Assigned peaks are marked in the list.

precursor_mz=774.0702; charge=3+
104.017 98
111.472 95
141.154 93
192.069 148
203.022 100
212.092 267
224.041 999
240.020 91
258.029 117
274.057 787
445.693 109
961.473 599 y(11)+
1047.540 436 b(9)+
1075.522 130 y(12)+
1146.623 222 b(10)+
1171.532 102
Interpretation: YRIVTLEGDVVNPGGSMTGGAVK (60%); else another sequence or form (40%)

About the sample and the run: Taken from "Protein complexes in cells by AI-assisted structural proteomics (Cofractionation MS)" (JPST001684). Source species: Bacillus subtilis subsp. subtilis str. 168. The sample: strain: 168. Proteins were proteolysed with trypsin. Tandem mass spectra were obtained on Q Exactive.